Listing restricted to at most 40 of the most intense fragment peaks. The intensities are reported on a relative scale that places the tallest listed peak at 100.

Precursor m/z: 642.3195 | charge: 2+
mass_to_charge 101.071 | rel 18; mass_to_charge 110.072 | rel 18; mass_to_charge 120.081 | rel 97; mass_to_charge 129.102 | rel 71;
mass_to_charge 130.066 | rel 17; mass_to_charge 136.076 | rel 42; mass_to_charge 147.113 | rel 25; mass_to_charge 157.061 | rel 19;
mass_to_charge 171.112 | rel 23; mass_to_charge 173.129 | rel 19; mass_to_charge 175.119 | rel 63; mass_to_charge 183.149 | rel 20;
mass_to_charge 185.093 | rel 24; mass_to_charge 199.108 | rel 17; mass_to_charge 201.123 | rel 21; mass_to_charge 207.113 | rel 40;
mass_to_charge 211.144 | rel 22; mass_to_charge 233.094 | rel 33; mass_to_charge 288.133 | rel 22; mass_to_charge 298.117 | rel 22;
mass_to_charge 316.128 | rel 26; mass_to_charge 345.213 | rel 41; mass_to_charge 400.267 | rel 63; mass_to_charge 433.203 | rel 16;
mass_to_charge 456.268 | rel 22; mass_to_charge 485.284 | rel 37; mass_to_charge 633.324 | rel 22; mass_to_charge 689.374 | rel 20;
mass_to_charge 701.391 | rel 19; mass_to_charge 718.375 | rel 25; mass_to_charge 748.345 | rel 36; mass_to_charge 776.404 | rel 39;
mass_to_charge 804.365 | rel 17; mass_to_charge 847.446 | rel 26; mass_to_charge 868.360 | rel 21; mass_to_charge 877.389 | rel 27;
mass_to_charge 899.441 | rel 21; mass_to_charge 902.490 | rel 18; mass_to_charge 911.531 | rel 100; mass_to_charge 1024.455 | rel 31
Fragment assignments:
  147.113 y1 +K
  718.375 y6
  902.490 y8 +AL
  129.102 y1-H2O
  207.113 a2
  633.324 prec-H2O²⁺
  101.071 Q immonium
  120.081 F immonium
Likeliest peptide: SFM[+15.9949]ALSQDIQK (fairly high, 90%)
Calculated monoisotopic mass: 1282.6227 Da
Precursor error: +1.3 ppm
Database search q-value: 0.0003
Protein match: Caprin-1 (CAPRIN1, Q14444)
Residues: 115-125
Taxon: Homo sapiens
Precursor neutral mass: 1282.624 Da
Residues the ladder does not order: S1-M3, A4-L5, S6-Q10
Likely co-fragmented peptide: EMFEDTVEER, charge 2, m/z 642.77; its peaks: y1 175.119, y3 433.203, y6 748.345, y7 877.389, y8 1024.455

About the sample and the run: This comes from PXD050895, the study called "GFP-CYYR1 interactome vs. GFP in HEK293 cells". Taxon: Homo sapiens. The sample: strain: HEK293; material: cell lysate; extract: GFP-Trap affinity pull-down. Enzyme: trypsin. Measured on Q Exactive HF-X (HCD).